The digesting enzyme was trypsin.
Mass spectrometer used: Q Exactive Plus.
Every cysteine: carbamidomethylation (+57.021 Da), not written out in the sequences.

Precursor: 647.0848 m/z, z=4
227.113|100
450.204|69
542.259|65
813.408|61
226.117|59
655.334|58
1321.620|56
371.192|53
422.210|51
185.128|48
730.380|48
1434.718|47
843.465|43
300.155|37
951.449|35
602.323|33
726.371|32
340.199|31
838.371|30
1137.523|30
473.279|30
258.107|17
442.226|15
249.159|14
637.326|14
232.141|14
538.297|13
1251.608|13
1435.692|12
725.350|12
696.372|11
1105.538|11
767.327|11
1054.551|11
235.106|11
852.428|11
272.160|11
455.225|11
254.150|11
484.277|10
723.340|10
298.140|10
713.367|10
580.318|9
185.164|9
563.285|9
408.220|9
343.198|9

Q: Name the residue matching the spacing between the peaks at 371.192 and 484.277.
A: The residue mass of leucine or isoleucine (L/I) is 113.084, which matches the gap of 113.085.

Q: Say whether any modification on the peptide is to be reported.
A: Modifications to report: none.

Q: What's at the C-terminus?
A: A, alanine.

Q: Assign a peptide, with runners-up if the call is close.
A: IADALASAAGHLDDLPGALSALSDLHA
Chance of being right: 99%
Close rivals: none

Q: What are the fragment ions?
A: 227.113 = y2, 542.259 = y5, 813.408 = y8, 226.117 = int PGA, 655.334 = y6, 371.192 = b4, 185.128 = b2, 1434.718 = b15, 300.155 = b3, 726.371 = y7, 340.199 = y3, 258.107 = int ADA, 637.326 = y6-H2O, 1054.551 = y11, 272.160 = a3, 455.225 = y4, 484.277 = b5, 343.198 = a4